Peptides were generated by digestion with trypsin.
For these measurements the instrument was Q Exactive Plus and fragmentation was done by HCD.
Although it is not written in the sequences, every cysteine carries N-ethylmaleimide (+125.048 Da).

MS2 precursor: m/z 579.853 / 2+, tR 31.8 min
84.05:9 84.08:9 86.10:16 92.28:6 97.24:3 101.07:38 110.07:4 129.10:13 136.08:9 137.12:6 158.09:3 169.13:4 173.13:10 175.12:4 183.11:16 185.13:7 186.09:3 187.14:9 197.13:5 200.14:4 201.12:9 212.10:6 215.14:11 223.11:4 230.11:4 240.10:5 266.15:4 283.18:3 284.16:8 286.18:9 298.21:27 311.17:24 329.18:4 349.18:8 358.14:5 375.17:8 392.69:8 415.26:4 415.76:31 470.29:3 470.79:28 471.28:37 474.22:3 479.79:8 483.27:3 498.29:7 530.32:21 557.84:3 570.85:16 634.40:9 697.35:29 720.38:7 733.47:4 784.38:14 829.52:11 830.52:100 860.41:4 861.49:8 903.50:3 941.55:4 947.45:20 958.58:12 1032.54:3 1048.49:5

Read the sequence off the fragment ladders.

The precursor's neutral mass is 1157.691 Da, given m/z 579.853 and charge 2+.

y series, read from the C-terminus, starting from water plus a proton (19.018):
y1 185.13: +166.11 = R(+10.01)
y2 298.21: +113.08 = L/I
y4 498.29: +200.08 = a mass that would fit A + E
y5 634.40: +136.11 = K(+8.01)
y6 733.47: +99.07 = V
y7 830.52: +97.05 = P
y8 958.58: +128.06 = Q
How far from the last y ion to MH+? 200.12 = a mass that would fit L/I + S, or T + V

b series, read from the N-terminus, starting from a proton (1.007):
b2 201.12: +200.11 = a mass that would fit L/I + S, or T + V
b3 329.18: +128.06 = Q
b ion 861.49: +532.31 = a gap that this step does not resolve
Spacing between the final b ion and MH+ minus water: 279.20 = a gap that this step does not resolve

Combined: [200.11]QPVK(+8.01)[200.08]LR(+10.01). These steps give only the mass of each gap. L = Leu or Ile.

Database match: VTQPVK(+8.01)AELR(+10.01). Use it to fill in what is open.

200.11: VT, 200.116 by calculation
200.08: AE, 200.080 by calculation
Whole peptide: calculated 1157.689 Da, measured 1157.691.

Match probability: 99%
Identified fragments: 84.05 is Imm-E-H2O, 86.10 is Imm-L/I, 101.07 is Imm-Q, 169.13 is int(PV-CO), 173.13 is a2, 183.11 is b2-H2O, 185.13 is y1, 197.13 is int(PV), 201.12 is b2, 212.10 is int(TQ-H2O), 230.11 is int(TQ), 298.21 is y2, 311.17 is b3-H2O, 329.18 is b3, 415.76 is y7++, 470.79 is y8-H2O++, 471.28 is y8-NH3++, 479.79 is y8++, 498.29 is y4, 530.32 is y9++, 570.85 is parent-H2O++, 634.40 is y5, 733.47 is y6, 830.52 is y7, 861.49 is b8, 941.55 is y8-NH3, 958.58 is y8